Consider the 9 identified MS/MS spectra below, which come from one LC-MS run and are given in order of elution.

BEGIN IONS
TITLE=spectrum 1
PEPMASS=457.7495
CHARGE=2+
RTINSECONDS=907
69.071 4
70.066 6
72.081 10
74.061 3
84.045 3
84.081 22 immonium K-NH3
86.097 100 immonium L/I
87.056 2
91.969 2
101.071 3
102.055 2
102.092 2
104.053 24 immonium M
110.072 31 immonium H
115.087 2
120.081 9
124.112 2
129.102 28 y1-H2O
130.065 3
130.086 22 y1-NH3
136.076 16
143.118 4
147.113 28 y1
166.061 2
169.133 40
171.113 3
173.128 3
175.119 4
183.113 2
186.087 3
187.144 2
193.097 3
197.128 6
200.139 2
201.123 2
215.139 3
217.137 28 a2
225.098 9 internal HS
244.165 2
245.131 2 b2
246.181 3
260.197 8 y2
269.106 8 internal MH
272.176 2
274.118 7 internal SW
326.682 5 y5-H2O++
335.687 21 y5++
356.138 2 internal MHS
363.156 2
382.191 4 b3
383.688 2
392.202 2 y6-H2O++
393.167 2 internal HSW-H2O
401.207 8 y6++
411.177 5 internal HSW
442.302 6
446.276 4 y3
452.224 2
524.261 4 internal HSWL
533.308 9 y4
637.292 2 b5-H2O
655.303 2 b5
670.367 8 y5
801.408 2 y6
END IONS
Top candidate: IMHSWLK
Match confidence: almost certain, 99%
Explained intensity: 70%
Bonds covered: 6 of 6
Observed mass: 913.484 Da

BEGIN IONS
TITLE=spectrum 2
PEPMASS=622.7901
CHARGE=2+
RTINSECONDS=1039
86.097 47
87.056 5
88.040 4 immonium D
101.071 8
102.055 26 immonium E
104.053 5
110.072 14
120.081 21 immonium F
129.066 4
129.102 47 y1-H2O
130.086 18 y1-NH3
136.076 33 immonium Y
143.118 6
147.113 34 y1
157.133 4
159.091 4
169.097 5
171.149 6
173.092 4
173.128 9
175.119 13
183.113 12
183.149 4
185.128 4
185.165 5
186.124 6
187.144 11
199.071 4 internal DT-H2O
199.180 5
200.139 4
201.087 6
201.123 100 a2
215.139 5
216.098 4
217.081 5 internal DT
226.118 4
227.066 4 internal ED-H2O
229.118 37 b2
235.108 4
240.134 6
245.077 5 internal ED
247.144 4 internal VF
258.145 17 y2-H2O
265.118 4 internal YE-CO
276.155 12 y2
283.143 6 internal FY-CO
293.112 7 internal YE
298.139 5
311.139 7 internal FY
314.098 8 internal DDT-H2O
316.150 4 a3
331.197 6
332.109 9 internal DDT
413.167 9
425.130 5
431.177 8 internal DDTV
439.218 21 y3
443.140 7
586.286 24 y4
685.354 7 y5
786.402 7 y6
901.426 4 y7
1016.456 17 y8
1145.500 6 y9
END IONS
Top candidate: VEDDTVFYEK
Match confidence: almost certain, 99%
Explained intensity: 67%
Bonds covered: 9 of 9
Observed mass: 1243.566 Da

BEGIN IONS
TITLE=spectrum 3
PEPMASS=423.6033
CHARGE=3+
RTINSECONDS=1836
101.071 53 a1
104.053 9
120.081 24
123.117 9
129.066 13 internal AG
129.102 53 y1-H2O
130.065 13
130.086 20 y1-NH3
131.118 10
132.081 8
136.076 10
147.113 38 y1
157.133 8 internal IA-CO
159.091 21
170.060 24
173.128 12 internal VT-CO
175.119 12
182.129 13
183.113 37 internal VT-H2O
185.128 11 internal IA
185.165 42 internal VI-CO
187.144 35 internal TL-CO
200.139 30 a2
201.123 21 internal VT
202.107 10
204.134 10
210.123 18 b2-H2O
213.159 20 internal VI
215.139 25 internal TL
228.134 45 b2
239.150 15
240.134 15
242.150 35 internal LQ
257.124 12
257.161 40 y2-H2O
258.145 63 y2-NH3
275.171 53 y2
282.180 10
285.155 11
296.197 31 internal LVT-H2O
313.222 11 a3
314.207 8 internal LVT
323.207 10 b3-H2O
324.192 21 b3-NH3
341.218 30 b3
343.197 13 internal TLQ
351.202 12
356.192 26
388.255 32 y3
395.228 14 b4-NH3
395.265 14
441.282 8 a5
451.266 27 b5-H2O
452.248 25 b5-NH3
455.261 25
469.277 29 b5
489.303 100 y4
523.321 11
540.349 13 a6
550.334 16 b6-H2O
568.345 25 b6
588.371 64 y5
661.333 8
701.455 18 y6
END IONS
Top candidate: QVIAGVLVTLQK
Match confidence: almost certain, 99%
Explained intensity: 78%
Bonds covered: 9 of 11
Observed mass: 1267.788 Da

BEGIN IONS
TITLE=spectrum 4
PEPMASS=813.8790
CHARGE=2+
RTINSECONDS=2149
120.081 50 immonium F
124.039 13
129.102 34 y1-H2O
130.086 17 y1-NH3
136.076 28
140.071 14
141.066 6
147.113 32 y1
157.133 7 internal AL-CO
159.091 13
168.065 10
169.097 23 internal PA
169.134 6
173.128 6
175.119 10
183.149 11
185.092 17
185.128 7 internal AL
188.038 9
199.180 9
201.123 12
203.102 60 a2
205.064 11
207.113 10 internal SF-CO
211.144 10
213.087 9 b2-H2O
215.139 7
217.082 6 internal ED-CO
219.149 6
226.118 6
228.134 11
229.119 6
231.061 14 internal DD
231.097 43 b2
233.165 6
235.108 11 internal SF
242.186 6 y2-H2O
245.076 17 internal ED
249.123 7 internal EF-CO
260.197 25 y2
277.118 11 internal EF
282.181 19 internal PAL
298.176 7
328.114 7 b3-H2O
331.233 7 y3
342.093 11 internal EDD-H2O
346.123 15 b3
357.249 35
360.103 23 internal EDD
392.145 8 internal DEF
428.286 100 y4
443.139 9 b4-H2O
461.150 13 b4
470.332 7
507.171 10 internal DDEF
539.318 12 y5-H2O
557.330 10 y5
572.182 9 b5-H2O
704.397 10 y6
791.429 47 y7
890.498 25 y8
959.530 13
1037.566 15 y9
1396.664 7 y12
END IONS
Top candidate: TEDDEFVSFEPALK
Match confidence: almost certain, 99%
Explained intensity: 72%
Bonds covered: 12 of 13
Observed mass: 1625.743 Da

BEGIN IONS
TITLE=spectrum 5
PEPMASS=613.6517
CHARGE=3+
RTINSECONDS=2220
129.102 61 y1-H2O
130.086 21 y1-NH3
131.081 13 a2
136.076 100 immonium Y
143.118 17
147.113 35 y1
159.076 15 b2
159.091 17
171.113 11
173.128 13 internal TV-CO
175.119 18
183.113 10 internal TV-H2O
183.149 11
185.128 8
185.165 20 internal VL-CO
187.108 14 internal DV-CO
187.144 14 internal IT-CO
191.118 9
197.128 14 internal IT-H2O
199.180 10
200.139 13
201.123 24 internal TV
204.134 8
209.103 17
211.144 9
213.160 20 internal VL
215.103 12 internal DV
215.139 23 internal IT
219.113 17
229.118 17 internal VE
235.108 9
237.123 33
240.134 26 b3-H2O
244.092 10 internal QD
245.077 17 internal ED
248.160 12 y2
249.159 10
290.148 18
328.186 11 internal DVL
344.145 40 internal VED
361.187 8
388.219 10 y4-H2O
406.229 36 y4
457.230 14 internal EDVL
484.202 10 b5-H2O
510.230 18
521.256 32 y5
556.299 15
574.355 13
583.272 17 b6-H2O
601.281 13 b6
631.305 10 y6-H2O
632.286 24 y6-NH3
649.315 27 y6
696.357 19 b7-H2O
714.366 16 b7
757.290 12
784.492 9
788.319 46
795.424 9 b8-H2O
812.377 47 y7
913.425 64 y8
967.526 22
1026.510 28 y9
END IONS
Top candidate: GTVEDVLVITYQDGTTK
Match confidence: almost certain, 99%
Explained intensity: 71%
Bonds covered: 11 of 16
Observed mass: 1837.933 Da

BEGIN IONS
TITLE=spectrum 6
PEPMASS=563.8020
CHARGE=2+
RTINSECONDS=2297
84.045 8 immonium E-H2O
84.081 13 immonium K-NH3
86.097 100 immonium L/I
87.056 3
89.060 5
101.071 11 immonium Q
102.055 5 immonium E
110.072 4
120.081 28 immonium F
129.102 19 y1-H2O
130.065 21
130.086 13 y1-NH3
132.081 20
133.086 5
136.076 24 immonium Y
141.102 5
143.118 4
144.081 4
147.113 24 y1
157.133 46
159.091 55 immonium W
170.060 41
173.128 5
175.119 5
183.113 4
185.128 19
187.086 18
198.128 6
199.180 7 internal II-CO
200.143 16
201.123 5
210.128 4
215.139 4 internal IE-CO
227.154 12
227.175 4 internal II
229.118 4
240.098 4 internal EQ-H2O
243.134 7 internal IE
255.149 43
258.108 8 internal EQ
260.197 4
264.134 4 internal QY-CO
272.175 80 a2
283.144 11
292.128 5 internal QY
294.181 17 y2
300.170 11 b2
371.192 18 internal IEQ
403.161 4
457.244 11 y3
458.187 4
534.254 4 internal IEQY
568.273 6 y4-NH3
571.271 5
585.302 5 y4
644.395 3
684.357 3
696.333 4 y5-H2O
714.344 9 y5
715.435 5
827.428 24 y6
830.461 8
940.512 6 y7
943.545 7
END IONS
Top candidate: WIIEQYFK
Match confidence: almost certain, 99%
Explained intensity: 60%
Bonds covered: 7 of 7
Observed mass: 1125.589 Da

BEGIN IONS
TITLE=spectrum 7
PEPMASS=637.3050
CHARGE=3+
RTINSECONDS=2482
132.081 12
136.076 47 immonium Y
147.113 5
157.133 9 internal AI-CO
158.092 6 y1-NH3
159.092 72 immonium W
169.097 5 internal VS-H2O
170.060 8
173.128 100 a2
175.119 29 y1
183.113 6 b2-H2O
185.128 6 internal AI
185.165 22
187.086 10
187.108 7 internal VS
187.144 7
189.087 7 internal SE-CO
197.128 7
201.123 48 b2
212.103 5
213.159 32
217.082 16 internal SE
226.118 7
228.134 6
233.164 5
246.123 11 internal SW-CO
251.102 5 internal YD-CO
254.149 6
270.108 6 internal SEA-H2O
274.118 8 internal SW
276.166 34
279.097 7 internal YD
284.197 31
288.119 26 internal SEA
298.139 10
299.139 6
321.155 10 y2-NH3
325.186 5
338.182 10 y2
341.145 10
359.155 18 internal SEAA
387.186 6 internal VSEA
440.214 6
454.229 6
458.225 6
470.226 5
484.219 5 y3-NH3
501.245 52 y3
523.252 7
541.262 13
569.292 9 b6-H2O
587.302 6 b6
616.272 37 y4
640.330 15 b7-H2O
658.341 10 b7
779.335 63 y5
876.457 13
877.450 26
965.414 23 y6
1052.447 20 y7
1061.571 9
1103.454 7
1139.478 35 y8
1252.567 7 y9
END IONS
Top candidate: TVVSEAAISSWYDYYR
Match confidence: almost certain, 99%
Explained intensity: 70%
Bonds covered: 11 of 15
Observed mass: 1908.893 Da

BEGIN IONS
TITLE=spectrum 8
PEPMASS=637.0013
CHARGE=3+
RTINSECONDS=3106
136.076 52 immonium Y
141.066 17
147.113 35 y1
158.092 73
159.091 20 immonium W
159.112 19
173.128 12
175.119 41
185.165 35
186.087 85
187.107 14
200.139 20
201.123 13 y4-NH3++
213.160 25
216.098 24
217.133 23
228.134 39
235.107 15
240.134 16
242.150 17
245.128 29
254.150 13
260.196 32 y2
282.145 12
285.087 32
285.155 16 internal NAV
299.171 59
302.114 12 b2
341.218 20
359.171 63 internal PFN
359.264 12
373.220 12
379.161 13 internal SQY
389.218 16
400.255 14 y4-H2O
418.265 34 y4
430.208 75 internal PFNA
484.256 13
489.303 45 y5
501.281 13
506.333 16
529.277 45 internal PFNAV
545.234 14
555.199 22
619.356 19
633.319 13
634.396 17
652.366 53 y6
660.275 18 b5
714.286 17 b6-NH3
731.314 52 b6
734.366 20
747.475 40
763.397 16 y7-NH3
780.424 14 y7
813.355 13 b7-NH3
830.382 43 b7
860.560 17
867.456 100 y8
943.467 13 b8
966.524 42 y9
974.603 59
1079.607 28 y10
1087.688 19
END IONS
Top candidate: WDPFNAVIVSQYAGTLK
Match confidence: almost certain, 99%
Explained intensity: 48%
Bonds covered: 12 of 16
Observed mass: 1907.982 Da

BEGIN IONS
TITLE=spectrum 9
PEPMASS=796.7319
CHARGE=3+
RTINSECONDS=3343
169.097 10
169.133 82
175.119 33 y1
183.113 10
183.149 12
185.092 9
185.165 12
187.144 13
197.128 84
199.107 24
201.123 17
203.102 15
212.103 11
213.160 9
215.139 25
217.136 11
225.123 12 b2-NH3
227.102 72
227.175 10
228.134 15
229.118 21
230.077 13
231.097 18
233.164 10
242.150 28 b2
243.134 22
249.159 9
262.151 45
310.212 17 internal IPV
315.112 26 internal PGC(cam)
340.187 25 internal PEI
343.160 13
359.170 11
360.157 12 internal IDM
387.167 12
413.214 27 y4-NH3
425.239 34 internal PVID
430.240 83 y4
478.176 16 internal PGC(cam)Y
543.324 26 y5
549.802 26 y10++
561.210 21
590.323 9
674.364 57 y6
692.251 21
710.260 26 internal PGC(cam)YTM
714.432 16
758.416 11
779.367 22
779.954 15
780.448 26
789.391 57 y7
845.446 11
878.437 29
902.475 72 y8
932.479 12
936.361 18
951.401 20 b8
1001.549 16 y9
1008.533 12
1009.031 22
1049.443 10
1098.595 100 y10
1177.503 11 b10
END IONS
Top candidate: LQPGC(cam)YTMPEIPVIDMLPGTR
Match confidence: almost certain, 99%
Explained intensity: 45%
Bonds covered: 11 of 20
Observed mass: 2387.174 Da

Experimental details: Peptides were generated by digestion with trypsin. Instrument: Q Exactive, HCD.